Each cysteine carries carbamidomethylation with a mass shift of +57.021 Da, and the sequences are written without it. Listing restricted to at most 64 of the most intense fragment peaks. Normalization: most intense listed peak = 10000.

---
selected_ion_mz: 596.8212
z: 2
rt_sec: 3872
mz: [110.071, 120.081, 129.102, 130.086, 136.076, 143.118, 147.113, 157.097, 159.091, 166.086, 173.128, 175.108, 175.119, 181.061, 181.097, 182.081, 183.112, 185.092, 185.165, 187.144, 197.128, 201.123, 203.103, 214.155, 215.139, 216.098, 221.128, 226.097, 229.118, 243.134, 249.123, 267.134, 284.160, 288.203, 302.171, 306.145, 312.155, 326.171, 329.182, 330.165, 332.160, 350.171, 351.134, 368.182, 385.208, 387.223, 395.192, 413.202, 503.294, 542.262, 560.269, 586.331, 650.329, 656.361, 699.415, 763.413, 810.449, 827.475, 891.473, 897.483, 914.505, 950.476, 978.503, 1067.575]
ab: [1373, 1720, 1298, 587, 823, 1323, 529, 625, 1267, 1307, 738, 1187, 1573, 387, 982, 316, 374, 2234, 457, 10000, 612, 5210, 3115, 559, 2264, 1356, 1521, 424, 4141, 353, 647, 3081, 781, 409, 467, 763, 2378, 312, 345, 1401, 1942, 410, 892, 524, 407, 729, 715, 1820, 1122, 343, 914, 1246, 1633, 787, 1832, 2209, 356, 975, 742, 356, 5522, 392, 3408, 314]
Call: TLSQLM(ox)NTLR
ID confidence: very high, 99%
Monoisotopic mass: 1191.6282 Da | Precursor error: -0.3 ppm | Explained intensity: 42% | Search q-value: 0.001 | Protein match: Retinal-specific phospholipid-transporting ATPase ABCA4 (ABCA4, F1MWM0) | Position in protein: 131-140 | Taxon: Bos taurus | Stretches of unproven order: T1-L2, N7-T8
Fragment matches:
175.12 y1
187.14 a2
197.13 b2-H2O
215.14 b2
284.16 b3-H2O
288.20 y2
302.17 b3
329.18 int. LSQ
413.20 b4-NH3
503.29 y4
586.33 y5-CH4SO
650.33 y5
699.42 y6-CH4SO
763.41 y6
827.48 y7-CH4SO
891.47 y7
914.51 y8-CH4SO
978.50 y8

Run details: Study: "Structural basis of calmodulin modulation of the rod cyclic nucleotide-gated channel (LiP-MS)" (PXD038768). Taxonomy: Bos taurus. The sample: material: rod outer segment membranes. The digestion used trypsin. Acquired on Orbitrap Exploris 480 with HCD.